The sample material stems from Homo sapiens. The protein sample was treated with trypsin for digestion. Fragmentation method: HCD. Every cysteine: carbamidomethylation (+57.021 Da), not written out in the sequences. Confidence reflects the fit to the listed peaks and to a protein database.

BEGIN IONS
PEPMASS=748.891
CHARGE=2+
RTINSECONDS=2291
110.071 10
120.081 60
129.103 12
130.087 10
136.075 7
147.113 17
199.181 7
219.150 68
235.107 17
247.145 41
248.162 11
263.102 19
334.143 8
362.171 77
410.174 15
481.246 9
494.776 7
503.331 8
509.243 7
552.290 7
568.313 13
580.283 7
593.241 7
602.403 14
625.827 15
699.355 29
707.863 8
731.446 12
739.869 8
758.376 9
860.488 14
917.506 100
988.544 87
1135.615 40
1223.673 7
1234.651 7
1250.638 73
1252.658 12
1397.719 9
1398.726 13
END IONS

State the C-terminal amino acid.
Lysine [K].

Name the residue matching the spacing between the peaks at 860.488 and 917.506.
Subtraction gives 57.018, which matches the residue mass of glycine (G) (57.021).

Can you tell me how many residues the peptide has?
It has 13 residues.

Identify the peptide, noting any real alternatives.
VFDFAGEEVRVTK
Probability correct: 99%

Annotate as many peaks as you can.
{"imm F": 120.08, "y1-H2O": 129.10, "y1-NH3": 130.09, "y1": 147.11, "a2": 219.15, "internal FD-CO": 235.11, "b2": 247.15, "y2": 248.16, "internal FD": 263.10, "internal DFA": 334.14, "b3": 362.17, "internal FDF": 410.17, "a4": 481.25, "y9++": 494.78, "y4": 503.33, "b4": 509.24, "y10++": 568.31, "b5": 580.28, "y5": 602.40, "y11++": 625.83, "y12++": 699.36, "y6": 731.45, "y7": 860.49, "y8": 917.51, "y9": 988.54, "y10": 1135.62, "y11": 1250.64, "y12": 1397.72, "y12 isotope": 1398.73}

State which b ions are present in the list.
b2, b3, b4 and b5.

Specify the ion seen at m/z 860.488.
That's y7 at m/z 860.488, in other words the last 7 residues (EEVRVTK), charge 1+.

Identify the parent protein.
Craniofacial development protein 1 (CFDP1, Q9UEE9), residues 168 to 180.

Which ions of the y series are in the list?
y1, y2, y4, y5, y6, y7, y8, y9, y10, y11 and y12.